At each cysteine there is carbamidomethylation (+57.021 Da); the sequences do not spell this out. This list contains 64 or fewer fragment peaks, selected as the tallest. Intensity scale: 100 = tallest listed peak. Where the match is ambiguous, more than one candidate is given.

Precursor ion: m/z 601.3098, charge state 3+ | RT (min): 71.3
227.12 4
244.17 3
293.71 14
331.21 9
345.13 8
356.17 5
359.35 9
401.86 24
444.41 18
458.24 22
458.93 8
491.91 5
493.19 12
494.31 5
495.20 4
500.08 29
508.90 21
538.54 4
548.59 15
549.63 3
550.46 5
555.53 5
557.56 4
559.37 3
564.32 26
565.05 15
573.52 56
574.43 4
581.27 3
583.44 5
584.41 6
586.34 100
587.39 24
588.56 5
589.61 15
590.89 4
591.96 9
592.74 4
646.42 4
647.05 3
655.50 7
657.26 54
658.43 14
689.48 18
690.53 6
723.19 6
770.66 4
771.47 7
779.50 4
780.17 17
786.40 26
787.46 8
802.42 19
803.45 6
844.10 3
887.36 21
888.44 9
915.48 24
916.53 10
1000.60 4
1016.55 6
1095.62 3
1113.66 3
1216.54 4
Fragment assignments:
  244.17 y2
  293.71 y5²⁺
  345.13 b6²⁺
  356.17 b3
  401.86 b7²⁺
  444.41 y8²⁺
  458.24 b8²⁺
  493.19 b4
  494.31 b4 isotope
  508.90 b9²⁺
  557.56 y10²⁺
  564.32 b10-H2O²⁺
  573.52 b10²⁺
  586.34 y5
  587.39 y5 isotope
  646.42 y12-H2O²⁺
  655.50 y12²⁺
  657.26 y6
  658.43 y6 isotope
  780.17 b14²⁺
  786.40 y7
  787.46 y7 isotope
  802.42 b7
  803.45 b7 isotope
  887.36 y8
  888.44 y8 isotope
  915.48 b8
  916.53 b8 isotope
  1000.60 y9
  1016.55 b9
  1095.62 y10-H2O
  1113.66 y10
  1216.54 b11
Proposed peptide: PEEHPVLLTEAPMNPK
Estimated probability: 0.99
Mods: none; Formula: C80H128N20O25S; Calculated monoisotopic mass: 1800.9080 Da; Protein: Actin (ACT1, P60010); Protein positions: 98-113; Taxon: Saccharomyces cerevisiae; Neutral mass: 1800.908 Da; Cleavage: one end was not made by the enzyme; Order not fixed by the main ion series: P1-E3, P5-V6, P12-N14, P15-K16

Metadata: Sample source (organism): Saccharomyces cerevisiae. Conditions of this sample: run type: fraction series; material: daughter cells; time: one synchronized cell cycle from virgin G1 cells; fraction: 5. The enzyme used for digestion was trypsin. Source instrument: LTQ Orbitrap. Expect fragment mass errors of up to 0.5 m/z.